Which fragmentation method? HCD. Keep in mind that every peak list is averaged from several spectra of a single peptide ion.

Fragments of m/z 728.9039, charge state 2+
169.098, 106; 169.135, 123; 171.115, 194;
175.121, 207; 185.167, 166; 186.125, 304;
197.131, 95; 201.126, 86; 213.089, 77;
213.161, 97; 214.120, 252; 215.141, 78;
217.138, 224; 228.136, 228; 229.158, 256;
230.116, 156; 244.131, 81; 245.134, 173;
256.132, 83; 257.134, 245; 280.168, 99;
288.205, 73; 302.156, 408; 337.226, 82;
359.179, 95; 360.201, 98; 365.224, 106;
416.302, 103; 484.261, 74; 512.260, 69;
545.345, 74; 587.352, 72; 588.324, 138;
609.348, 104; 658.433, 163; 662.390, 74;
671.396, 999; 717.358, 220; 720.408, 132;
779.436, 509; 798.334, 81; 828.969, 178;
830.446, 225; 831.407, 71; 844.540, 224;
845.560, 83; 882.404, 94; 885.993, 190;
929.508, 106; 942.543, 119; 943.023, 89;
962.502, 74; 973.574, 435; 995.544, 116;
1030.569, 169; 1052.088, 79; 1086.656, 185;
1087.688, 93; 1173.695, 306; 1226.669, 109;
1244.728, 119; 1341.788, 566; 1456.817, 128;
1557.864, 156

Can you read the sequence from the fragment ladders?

Precursor m/z = 728.9039, charge = 2+, neutral mass = 1455.793 Da.

y series from the C-terminal end, starting value H2O + H+ (19.018):
y1 175.121: +156.103 = R
y2 288.205: +113.084 = L/I
y3 416.302: +128.097 = K
y4 545.345: +129.043 = E
y5 658.433: +113.088 = L/I
y7 844.540: +186.107 = maybe S + V; order not shown
y8 973.574: +129.034 = E
y9 1086.656: +113.082 = L/I
y10 1173.695: +87.039 = S
y11 1244.728: +71.033 = A
y12 1341.788: +97.060 = P
Taking the last y ion from MH+ leaves 115.01 = D

Together the steps give DPASLE[186.107]LEKLR, with each open stretch written as its mass. L = Leu or Ile.

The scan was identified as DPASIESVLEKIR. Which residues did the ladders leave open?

SV weighs 186.100, for the gap of 186.107.
Whole peptide: calculated 1455.793 Da, measured 1455.793.

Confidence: high, 99%
Fragment annotation: 175.121 = y1, 213.089 = b2, 256.132 = a3, 288.205 = y2, 416.302 = y3, 545.345 = y4, 587.352 = y10^2+, 658.433 = y5, 662.390 = y12-H2O^2+, 671.396 = y12^2+, 844.540 = y7, 973.574 = y8, 1086.656 = y9, 1173.695 = y10, 1244.728 = y11, 1341.788 = y12, 1456.817 = prec